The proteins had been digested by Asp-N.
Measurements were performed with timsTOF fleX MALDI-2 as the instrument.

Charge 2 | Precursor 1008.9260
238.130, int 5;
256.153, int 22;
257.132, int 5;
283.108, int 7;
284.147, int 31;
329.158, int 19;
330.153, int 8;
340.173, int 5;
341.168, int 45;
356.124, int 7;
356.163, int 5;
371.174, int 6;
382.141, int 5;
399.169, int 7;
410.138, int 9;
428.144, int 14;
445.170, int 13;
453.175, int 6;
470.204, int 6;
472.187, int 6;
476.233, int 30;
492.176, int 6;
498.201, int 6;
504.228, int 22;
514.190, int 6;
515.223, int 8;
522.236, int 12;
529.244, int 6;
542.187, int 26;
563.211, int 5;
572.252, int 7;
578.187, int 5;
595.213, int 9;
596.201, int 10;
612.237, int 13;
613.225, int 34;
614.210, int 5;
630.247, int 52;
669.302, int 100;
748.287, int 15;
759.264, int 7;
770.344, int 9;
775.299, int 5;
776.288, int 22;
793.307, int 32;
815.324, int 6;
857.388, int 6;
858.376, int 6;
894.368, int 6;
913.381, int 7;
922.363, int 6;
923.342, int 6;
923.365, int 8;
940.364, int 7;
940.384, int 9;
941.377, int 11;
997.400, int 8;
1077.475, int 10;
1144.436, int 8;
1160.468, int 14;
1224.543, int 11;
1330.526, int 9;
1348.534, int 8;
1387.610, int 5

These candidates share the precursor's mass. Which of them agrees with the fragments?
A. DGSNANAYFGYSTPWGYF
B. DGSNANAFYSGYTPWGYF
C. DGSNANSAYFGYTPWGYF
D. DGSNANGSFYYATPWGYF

Option A. Per candidate, the matched b and y ions number 14 for A, 9 for B, 5 for C and 5 for D.

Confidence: firm
Fragment assignments: 356.124 is b4-H2O, 428.144 is b5-NH3, 445.170 is b5, 504.228 is int. PWGY, 542.187 is b6-NH3, 572.252 is y4, 612.237 is b7-H2O, 613.225 is b7-NH3, 630.247 is b7, 669.302 is y5, 770.344 is y6, 775.299 is b8-H2O, 776.288 is b8-NH3, 793.307 is b8, 857.388 is y7, 922.363 is b9-H2O, 923.342 is b9-NH3, 940.384 is b9, 997.400 is b10, 1077.475 is y9, 1160.468 is b11, 1224.543 is y10, 1330.526 is b13-H2O, 1348.534 is b13, 1387.610 is y11